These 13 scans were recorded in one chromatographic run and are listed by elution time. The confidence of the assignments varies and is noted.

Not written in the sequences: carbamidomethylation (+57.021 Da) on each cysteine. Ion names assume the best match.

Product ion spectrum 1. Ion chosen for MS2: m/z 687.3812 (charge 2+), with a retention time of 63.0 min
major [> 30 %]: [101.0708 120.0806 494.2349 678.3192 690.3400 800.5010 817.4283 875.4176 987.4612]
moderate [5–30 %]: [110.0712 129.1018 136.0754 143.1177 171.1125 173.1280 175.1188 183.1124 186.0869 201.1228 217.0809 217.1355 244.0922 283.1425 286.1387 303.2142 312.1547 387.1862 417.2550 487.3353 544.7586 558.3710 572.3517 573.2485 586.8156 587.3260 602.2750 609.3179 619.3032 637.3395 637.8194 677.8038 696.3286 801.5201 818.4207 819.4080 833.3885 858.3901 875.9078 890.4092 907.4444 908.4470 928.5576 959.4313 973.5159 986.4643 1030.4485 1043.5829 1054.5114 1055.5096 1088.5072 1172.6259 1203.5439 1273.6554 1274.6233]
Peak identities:
m/z 303.2142: y2+ +RK
m/z 487.3353: y4+ +AI
m/z 558.3710: y5+ +A
m/z 800.5010: y7+ +IE
m/z 928.5576: y8+ +Q
m/z 1043.5829: y9+ +D
m/z 1172.6259: y10+ +E
m/z 586.8156: y10++
m/z 637.3395: y11++ +T
m/z 201.1228: b2+ +VT
m/z 573.2485: b5+ +EDQ
m/z 129.1018: y1-H2O+
m/z 183.1124: b2-H2O+
m/z 312.1547: b3-H2O+
m/z 173.1280: a2+
m/z 101.0708: imm(Q)
Possible peptides:
- VTEDQIEAAIRK via the M+1 peak [99%]
Formula: C58H101N17O21; Theoretical neutral mass: 1371.7358 Da; Neutral mass: 1372.748 Da (M+1 peak); Order not shown by the fragments: I6-E7, A9-I10, R11-K12

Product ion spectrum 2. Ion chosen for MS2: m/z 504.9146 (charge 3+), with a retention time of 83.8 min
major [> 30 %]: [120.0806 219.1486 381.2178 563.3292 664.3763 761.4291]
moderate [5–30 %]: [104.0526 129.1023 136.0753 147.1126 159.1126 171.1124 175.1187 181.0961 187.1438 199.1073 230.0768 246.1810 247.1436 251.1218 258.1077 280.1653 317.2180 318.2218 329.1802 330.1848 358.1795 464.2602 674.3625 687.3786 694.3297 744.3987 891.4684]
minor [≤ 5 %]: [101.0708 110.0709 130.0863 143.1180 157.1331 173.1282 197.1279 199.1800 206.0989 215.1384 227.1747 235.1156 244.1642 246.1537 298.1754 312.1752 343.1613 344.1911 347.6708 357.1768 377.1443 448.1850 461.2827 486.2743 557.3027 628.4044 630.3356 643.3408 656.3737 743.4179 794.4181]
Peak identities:
m/z 175.1187: y1+ +R
m/z 461.2827: y4+ +TGK
m/z 687.3786: y6+ +PE
m/z 344.1911: y6++
m/z 744.3987: y7+ +G
m/z 891.4684: y8+ +F
m/z 251.1218: a2+
m/z 104.0526: imm(M)
m/z 120.0806: imm(F)
Possible peptides:
- MFDNLFGPETGKR via the M+1 peak [50%]
Neutral mass: 1511.722 Da (M+1 peak)

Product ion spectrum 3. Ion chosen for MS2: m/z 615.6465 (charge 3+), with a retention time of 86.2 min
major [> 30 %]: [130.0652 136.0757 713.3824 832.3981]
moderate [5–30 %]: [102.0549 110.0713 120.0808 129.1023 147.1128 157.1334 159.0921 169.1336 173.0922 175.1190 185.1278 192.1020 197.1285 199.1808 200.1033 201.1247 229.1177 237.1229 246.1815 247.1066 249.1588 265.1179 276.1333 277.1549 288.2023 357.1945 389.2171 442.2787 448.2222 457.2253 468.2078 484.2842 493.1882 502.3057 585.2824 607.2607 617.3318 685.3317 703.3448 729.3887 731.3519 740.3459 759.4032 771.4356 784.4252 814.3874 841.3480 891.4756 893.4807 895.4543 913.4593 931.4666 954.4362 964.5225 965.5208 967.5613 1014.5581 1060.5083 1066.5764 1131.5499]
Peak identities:
m/z 147.1128: y1+ +K
m/z 246.1815: y2+ +V
m/z 713.3824: y7+
m/z 357.1945: y7++
m/z 784.4252: y8+ +A
m/z 913.4593: y9+ +E
m/z 448.2222: b4+
m/z 731.3519: b6+ +PW
m/z 832.3981: b7+ +T
m/z 931.4666: b8+ +V
m/z 1060.5083: b9+ +E
m/z 1131.5499: b10+ +A
m/z 129.1023: y1-H2O+
m/z 895.4543: y9-H2O+
m/z 814.3874: b7-H2O+
m/z 201.1247: internal-TV
m/z 229.1177: internal-VE
m/z 468.2078: internal-PPASD
m/z 102.0549: imm(E)
m/z 120.0808: imm(F)
m/z 159.0921: imm(W)
Possible peptides:
- KGDFPWTVEAPPASDVK via the M+1 peak [99%]
Formula: C85H126N20O26; Theoretical neutral mass: 1842.9152 Da; Neutral mass: 1843.918 Da (M+1 peak); Order not shown by the fragments: K1-F4, P5-W6, P11-D15

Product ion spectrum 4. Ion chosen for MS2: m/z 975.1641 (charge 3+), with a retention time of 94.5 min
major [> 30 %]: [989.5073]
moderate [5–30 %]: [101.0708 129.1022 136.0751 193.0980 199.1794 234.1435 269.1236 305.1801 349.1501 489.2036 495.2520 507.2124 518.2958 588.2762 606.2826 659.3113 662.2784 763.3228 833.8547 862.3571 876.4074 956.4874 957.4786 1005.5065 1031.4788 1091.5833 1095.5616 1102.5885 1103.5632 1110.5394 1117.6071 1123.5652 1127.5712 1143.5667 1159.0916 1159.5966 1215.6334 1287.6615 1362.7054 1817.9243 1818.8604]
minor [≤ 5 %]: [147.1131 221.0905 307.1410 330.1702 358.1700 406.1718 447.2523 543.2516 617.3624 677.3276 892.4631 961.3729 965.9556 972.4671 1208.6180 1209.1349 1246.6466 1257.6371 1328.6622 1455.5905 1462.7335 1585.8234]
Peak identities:
m/z 147.1131: y1+ +K
m/z 234.1435: y2+ +S
m/z 447.2523: y4+ +NV
m/z 518.2958: y5+ +A
m/z 617.3624: y6+ +V
m/z 892.4631: y9+ +SGM
m/z 989.5073: y10+ +P
m/z 495.2520: y10++
m/z 1102.5885: y11+ +L
m/z 1362.7054: y13+ +M[+15.9949]I
m/z 1817.9243: y18+
m/z 1123.5652: y23++
m/z 1159.0916: y24++ +A
m/z 1208.6180: y25++ +V
m/z 1287.6615: y27++ +GT
m/z 221.0905: b2+ +GY
m/z 349.1501: b3+ +Q
m/z 406.1718: b4+ +G
m/z 507.2124: b5+ +T
m/z 606.2826: b6+ +V
m/z 677.3276: b7+ +A
m/z 129.1022: y1-H2O+
m/z 972.4671: y10-NH3+
m/z 1091.5833: y23-CH4SO++
m/z 489.2036: b5-H2O+
m/z 588.2762: b6-H2O+
m/z 659.3113: b7-H2O+
m/z 193.0980: a2+
m/z 101.0708: imm(Q)
m/z 136.0751: imm(Y)
m/z 1159.5966: y24++ isotope
Possible peptides:
- GYQGTVAGGSVKPGDSVM[+15.9949]ILPSGMVANVSK via the M+1 peak [99%]
Formula: C125H208N34O42S2; Theoretical neutral mass: 2921.4627 Da; Neutral mass: 2922.470 Da (M+1 peak); Order not shown by the fragments: G1-Y2, G8-K12, P13-V17, M18-I19, S22-M24, N27-V28

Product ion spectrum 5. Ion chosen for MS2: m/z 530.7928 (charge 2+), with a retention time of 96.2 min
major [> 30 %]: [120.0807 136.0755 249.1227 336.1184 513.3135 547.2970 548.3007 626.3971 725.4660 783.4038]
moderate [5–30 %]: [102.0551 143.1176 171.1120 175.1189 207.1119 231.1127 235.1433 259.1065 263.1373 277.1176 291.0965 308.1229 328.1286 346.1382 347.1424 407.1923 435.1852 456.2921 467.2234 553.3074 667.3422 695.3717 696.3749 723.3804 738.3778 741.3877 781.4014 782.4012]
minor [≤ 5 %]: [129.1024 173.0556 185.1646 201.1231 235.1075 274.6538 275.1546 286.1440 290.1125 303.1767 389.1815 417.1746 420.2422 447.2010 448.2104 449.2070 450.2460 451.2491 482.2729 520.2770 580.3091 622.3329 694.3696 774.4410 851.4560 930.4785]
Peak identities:
m/z 175.1189: y1+ +R
m/z 456.2921: y4+ +PLA
m/z 513.3135: y5+ +G
m/z 626.3971: y6+ +I
m/z 725.4660: y7+ +V
m/z 173.0556: b2+ +N[+0.9840]G
m/z 336.1184: b3+ +Y
m/z 435.1852: b4+ +V
m/z 417.1746: b4-H2O+
m/z 308.1229: a3+
m/z 407.1923: a4+
m/z 143.1176: internal-IG-CO
m/z 171.1120: internal-IG
m/z 235.1433: internal-YV-CO
m/z 263.1373: internal-YV
m/z 136.0755: imm(Y)
Possible peptides:
- N[+0.9840]GYVIGPLAR [98%]
Formula: C48H77N13O14; Theoretical neutral mass: 1059.5713 Da; Neutral mass: 1059.571 Da; Order not shown by the fragments: N1-G2, P7-A9

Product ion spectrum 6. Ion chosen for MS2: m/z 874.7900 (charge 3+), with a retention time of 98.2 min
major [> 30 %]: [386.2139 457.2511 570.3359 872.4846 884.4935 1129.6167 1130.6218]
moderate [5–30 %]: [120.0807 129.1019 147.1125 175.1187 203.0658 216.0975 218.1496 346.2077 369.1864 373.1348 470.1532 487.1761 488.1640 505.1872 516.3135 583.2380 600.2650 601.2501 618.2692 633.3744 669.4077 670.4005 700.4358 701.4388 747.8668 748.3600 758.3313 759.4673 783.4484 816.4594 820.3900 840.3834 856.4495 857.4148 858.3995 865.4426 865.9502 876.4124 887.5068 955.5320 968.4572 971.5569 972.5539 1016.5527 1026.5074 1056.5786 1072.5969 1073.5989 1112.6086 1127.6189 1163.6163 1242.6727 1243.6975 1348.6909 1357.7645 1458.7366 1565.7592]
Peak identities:
m/z 175.1187: y1+ +R
m/z 386.2139: y3+ +PN
m/z 457.2511: y4+ +A
m/z 570.3359: y5+ +I
m/z 669.4077: y6+ +V
m/z 783.4484: y7+ +N
m/z 884.4935: y8+ +T
m/z 955.5320: y9+ +A
m/z 1056.5786: y10+ +T
m/z 1127.6189: y11+ +A
m/z 887.5068: b9+
m/z 1016.5527: b10+ +E
m/z 1163.6163: b11+ +F
m/z 747.8668: b14++ +SED
m/z 1565.7592: b15+ +A
m/z 1026.5074: b20++
m/z 369.1864: y3-NH3+
m/z 968.4572: b19-NH3++
m/z 120.0807: imm(F)
Possible peptides:
- IGLAHGPIQEFSEDATATNVIAPNR via the M+1 peak [90%]
Formula: C114H181N33O38; Theoretical neutral mass: 2620.3245 Da; Neutral mass: 2621.348 Da (M+1 peak); Order not shown by the fragments: I1-Q9, S12-D14, P23-N24

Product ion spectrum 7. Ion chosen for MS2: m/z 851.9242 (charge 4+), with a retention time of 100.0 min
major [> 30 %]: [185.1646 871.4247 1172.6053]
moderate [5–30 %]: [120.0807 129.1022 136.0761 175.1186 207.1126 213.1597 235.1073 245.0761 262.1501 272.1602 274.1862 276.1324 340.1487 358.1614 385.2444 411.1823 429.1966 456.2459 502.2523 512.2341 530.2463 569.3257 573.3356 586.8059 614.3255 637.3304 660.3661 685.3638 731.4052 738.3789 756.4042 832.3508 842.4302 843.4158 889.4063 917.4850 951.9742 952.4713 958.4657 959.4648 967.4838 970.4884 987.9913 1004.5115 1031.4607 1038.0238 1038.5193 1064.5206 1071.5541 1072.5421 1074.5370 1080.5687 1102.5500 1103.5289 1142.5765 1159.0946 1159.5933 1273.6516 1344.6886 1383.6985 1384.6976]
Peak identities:
m/z 738.3789: y6+
m/z 967.4838: y8+ +TQ
m/z 1080.5687: y9+ +I
m/z 213.1597: b2+ +IV
m/z 129.1022: y1-H2O+
m/z 185.1646: a2+
m/z 136.0761: imm(Y)
Possible peptides:
- IVADTENLVKEYEQQYNDGLITQGEKYNK via the M+2 peak [50%]
Neutral mass: 3403.668 Da (M+2 peak)

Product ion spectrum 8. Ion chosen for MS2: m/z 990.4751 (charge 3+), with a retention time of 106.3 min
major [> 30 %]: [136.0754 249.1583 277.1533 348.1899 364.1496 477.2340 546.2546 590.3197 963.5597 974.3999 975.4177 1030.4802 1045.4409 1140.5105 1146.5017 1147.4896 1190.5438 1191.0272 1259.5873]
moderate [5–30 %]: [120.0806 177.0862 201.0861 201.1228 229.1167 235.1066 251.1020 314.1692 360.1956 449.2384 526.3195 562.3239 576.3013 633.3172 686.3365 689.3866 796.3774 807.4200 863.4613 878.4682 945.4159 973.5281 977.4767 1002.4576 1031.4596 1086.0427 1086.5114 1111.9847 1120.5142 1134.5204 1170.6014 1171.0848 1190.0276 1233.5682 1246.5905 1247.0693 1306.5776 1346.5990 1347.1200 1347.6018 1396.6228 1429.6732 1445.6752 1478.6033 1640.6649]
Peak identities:
m/z 360.1956: y4+
m/z 546.2546: y6+ +GE
m/z 974.3999: y10+
m/z 1045.4409: y11+ +A
m/z 1146.5017: y12+ +T
m/z 1259.5873: y13+ +I
m/z 1396.6228: y14+ +H
m/z 945.4159: y19++
m/z 1030.4802: y21++ +GL
m/z 1111.9847: y22++ +Y
m/z 1140.5105: y23++ +G
m/z 1190.0276: y24++ +V
m/z 1246.5905: y25++ +I
m/z 277.1533: b2+ +IY
m/z 348.1899: b3+ +A
m/z 477.2340: b4+ +E
m/z 590.3197: b5+ +I
m/z 689.3866: b6+ +V
m/z 249.1583: a2+
m/z 449.2384: a4+
m/z 562.3239: a5+
m/z 201.0861: internal-AE
m/z 201.1228: internal-LS
m/z 235.1066: internal-YA
m/z 314.1692: internal-AEI
m/z 364.1496: internal-YAE
m/z 136.0754: imm(Y)
Possible peptides:
- IYAEIVGYGLSGDAYHITAPSEDGEGAGR via the M+1 peak [99%]
Formula: C130H194N34O46; Theoretical neutral mass: 2967.3886 Da; Neutral mass: 2968.403 Da (M+1 peak); Order not shown by the fragments: I1-Y2, G9-L10, S11-Y15, P20-D23, G24-E25, G26-R29

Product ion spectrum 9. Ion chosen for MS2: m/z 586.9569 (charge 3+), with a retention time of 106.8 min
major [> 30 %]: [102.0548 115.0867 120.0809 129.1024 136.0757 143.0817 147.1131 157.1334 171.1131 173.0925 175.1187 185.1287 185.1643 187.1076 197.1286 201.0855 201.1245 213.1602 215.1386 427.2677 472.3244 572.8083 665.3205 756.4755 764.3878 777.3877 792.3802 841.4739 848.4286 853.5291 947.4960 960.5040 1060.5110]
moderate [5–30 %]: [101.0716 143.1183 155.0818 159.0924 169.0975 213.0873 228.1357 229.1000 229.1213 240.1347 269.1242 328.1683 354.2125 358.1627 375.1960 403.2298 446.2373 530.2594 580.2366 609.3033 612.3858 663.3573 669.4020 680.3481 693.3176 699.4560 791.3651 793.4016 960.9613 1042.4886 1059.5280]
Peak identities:
m/z 175.1187: y1+ +R
m/z 403.2298: y3+ +VE
m/z 841.4739: y7+
m/z 187.1076: a2+
m/z 102.0548: imm(E)
Possible peptides:
- DVPM[+15.9949]ICANPDLIVER via the M+1 peak [40%]
Neutral mass: 1757.849 Da (M+1 peak)

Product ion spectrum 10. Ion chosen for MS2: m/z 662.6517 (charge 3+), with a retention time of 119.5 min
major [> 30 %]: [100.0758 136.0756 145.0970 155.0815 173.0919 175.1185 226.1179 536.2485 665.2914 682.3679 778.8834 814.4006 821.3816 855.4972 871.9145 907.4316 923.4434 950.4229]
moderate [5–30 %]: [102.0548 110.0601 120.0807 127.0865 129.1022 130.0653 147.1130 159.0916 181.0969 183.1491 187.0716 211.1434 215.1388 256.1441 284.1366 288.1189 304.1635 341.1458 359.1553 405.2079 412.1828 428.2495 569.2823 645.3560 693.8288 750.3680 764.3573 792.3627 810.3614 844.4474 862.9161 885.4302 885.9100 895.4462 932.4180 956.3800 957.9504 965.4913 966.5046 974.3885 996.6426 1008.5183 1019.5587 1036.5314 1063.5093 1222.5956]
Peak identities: nothing assigned
Possible peptides: unknown
Neutral mass: 1984.933 Da

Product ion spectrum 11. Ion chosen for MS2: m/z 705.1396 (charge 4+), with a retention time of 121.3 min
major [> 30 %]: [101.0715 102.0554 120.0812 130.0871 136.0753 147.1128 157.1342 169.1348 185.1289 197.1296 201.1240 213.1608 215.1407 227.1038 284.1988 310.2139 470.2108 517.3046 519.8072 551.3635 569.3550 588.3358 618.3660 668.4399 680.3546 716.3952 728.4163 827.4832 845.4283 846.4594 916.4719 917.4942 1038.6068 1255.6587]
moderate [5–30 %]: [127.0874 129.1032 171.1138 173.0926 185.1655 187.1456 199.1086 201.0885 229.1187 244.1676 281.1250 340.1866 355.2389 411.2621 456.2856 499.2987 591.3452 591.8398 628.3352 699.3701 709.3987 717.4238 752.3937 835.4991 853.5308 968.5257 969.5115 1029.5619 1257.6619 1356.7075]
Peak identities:
m/z 147.1128: y1+ +K
m/z 517.3046: y5+
m/z 588.3358: y6+ +A
m/z 716.3952: y7+ +Q
m/z 845.4283: y8+ +E
m/z 916.4719: y9+ +A
m/z 1029.5619: y10+ +I
m/z 1255.6587: y12+ +PE
m/z 628.3352: y12++
m/z 1356.7075: y13+ +T
m/z 185.1289: b2+ +AL
m/z 284.1988: b3+ +V
m/z 355.2389: b4+ +A
m/z 456.2856: b5+ +T
m/z 569.3550: b6+ +L
m/z 668.4399: b7+ +V
m/z 853.5308: b9+ +AN
m/z 129.1032: y1-H2O+
m/z 130.0871: y1-NH3+
m/z 699.3701: y7-NH3+
m/z 551.3635: b6-H2O+
m/z 835.4991: b9-H2O+
m/z 157.1342: a2+
m/z 169.1348: internal-PV-CO
m/z 171.1138: internal-VA
m/z 173.0926: internal-AT
m/z 185.1655: internal-LV-CO
m/z 187.1456: internal-TL-CO
m/z 197.1296: internal-PV
m/z 199.1086: internal-TP
m/z 201.0885: internal-AE
m/z 213.1608: internal-LV
m/z 215.1407: internal-TL
m/z 227.1038: internal-PE
m/z 310.2139: internal-PVL
m/z 340.1866: internal-PEI
m/z 411.2621: internal-PVLT
m/z 101.0715: imm(Q)
m/z 102.0554: imm(E)
Possible peptides:
- ALVATLVANPSNPVLTPEIAEQAAEAVK via the M+1 peak [80%]
- ALVATLVANPSN[+0.9840]PVLTPEIAEQAAEAVK [15%]
Neutral mass: 2816.529 Da (M+1 peak)

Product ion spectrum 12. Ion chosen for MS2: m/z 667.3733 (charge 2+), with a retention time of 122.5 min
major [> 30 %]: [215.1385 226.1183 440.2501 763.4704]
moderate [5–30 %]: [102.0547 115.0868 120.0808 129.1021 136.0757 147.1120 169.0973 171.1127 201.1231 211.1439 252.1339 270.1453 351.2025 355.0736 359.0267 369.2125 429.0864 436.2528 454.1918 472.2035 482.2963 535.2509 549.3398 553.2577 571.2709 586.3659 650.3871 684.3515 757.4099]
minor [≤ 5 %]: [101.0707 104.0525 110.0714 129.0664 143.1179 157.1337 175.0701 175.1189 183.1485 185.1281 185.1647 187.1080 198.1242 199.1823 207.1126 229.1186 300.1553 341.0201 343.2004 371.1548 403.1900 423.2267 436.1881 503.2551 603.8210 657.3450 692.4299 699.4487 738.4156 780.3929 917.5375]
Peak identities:
m/z 215.1385: y2+ +PV
m/z 343.2004: y3+ +Q
m/z 440.2501: y4+ +P
m/z 650.3871: y6+ +PL
m/z 763.4704: y7+ +I
m/z 371.1548: b4+
m/z 472.2035: b5+ +T
m/z 571.2709: b6+ +V
m/z 684.3515: b7+ +I
m/z 423.2267: y4-NH3+
m/z 454.1918: b5-H2O+
m/z 553.2577: b6-H2O+
m/z 175.0701: a2+
m/z 169.0973: internal-PA
m/z 183.1485: internal-IP-CO
m/z 198.1242: internal-PQ-CO
m/z 201.1231: internal-TV
m/z 211.1439: internal-IP
m/z 226.1183: internal-PQ
m/z 252.1339: internal-PAT-H2O
m/z 270.1453: internal-PAT
m/z 369.2125: internal-PATV
m/z 436.2528: internal-PLPQ
m/z 482.2963: internal-PATVI
m/z 101.0707: imm(Q)
Possible peptides:
- SDPATVIPLPQPV [99%]
Formula: C61H100N14O19; Theoretical neutral mass: 1332.7289 Da; Neutral mass: 1332.732 Da; Order not shown by the fragments: S1-A4, P8-L9, P12-V13

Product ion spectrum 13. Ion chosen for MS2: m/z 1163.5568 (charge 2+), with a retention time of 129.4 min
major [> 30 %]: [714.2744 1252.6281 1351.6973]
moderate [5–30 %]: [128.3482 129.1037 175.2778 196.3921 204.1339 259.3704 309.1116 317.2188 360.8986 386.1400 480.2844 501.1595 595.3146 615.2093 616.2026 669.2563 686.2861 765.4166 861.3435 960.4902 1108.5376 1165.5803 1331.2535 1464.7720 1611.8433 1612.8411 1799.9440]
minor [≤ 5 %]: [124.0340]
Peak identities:
m/z 765.4166: y6+
m/z 1464.7720: y12+
m/z 1611.8433: y13+ +F
m/z 129.1037: y1-H2O+
m/z 1612.8411: y13+ isotope
Possible peptides:
- HSTSWDFTAELERLLNDYK via the M+1 peak [60%]
Neutral mass: 2325.099 Da (M+1 peak)

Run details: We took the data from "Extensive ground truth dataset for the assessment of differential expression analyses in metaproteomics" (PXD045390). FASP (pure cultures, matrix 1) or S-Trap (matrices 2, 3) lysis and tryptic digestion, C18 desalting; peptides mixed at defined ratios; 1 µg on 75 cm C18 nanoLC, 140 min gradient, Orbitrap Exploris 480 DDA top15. The protein sample was treated with trypsin for digestion. Instrument: Orbitrap Exploris 480, HCD.